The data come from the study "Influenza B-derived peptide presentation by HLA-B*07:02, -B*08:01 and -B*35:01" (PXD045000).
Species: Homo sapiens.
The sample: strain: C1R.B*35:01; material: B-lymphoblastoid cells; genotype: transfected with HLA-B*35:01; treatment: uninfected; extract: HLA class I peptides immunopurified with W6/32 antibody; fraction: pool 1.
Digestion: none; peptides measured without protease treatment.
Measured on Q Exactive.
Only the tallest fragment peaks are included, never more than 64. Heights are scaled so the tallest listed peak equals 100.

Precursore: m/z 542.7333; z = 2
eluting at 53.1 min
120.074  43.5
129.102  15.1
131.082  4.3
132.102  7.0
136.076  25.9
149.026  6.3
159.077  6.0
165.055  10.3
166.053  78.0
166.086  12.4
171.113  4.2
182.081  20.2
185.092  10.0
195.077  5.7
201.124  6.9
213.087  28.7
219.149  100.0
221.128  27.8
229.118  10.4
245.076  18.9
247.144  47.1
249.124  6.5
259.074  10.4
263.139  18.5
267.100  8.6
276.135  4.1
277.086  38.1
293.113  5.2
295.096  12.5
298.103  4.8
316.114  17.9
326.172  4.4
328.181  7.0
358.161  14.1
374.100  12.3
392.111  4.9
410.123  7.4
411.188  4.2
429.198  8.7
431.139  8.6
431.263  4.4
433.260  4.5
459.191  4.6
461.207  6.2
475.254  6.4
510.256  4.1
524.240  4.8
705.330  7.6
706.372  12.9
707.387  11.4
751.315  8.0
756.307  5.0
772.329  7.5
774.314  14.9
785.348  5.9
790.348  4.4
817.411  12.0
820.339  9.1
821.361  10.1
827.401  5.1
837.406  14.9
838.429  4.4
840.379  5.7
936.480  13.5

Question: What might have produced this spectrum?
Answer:
1. FVLDEADEM[Oxidation]: firm

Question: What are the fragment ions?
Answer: 219.149 (a2), 166.053 (y1), 247.144 (b2), 277.086 (y2-H2O), 316.114 (internal DEA), 774.314 (y7-CH4SO), 358.161 (internal LDE), 295.096 (y2), 429.198 (internal LDEA), 431.139 (internal DEAD), 410.123 (y3), 475.254 (b4), 392.111 (y3-H2O), 298.103 (internal DEA-H2O)

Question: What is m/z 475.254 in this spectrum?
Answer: The ion b4 accounts for m/z 475.254: the first 4 residues (FVLD), charge 1+.

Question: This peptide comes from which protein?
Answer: Eukaryotic initiation factor 4A-I (EIF4A1, P60842), residues 179 to 187 (not unique: other genes encoding it, 1).

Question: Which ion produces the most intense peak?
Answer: The identity of the m/z 219.149 peak is a2: the first 2 residues (FV), charge 1+, minus CO.